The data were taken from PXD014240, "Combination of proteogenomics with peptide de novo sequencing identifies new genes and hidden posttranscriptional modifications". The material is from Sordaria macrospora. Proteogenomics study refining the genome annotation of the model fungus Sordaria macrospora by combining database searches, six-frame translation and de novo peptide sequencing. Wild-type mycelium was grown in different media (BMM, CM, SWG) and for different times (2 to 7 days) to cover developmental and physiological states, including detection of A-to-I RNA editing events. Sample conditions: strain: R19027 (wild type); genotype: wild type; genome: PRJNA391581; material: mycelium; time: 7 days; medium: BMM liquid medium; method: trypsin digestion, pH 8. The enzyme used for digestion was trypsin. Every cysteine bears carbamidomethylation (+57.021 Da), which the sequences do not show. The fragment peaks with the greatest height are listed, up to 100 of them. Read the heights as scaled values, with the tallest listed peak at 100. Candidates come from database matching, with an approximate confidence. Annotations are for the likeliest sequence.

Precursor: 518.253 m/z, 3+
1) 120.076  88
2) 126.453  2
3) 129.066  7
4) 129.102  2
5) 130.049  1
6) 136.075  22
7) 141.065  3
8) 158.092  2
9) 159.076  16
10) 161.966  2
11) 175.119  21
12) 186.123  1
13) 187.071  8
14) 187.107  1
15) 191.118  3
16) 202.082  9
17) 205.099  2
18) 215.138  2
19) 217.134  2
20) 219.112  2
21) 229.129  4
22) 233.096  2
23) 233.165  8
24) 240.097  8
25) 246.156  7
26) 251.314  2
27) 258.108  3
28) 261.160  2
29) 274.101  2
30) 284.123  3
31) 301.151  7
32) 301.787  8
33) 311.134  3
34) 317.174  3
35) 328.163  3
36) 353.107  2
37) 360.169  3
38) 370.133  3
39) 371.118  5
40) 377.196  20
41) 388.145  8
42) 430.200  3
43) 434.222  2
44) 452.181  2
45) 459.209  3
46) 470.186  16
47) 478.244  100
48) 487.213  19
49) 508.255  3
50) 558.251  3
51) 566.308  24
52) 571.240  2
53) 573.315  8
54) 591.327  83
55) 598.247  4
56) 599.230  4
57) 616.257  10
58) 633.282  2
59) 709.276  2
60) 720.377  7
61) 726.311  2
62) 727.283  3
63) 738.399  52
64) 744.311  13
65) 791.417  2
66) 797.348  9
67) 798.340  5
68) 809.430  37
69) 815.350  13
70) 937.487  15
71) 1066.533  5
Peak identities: [(158.09, "y1-17"), (159.08, "a2"), (175.12, "y1"), (187.07, "b2"), (191.12, "int(AF-28)"), (202.08, "int(SN)"), (205.10, "int(TM-28)"), (215.14, "int(LT)"), (219.11, "int(AF)"), (229.13, "y2-17"), (233.10, "int(TM)"), (233.17, "int(FL-28)"), (240.10, "int(EQ-18)"), (246.16, "y2"), (258.11, "int(EQ)"), (261.16, "int(FL)"), (274.10, "b3"), (301.15, "int(SNV)"), (360.17, "y3-17"), (370.13, "b4-18"), (371.12, "b4-17"), (377.20, "y3"), (388.15, "b4"), (470.19, "b5-17"), (478.24, "y4"), (487.21, "b5"), (573.32, "y5-18"), (591.33, "y5"), (598.25, "b6-18"), (599.23, "b6-17"), (616.26, "b6"), (727.28, "b7-17"), (738.40, "y6"), (744.31, "b7"), (791.42, "y7-18"), (797.35, "b8-18"), (809.43, "y7"), (815.35, "b8"), (937.49, "y8"), (1066.53, "y9")]
Best candidate: N[Deamidated]ASNVEQAFLTMAR
Conf.: almost certain, 98%
Mods: deamidation on N1
Share of listed intensity explained: 71%
Backbone bonds with an ion: 12 of 13
Protein match: GTP-binding protein ypt1 (SMACR_12708, A0A8S8ZJM3)
Order not fixed by the main ion series: N1-A2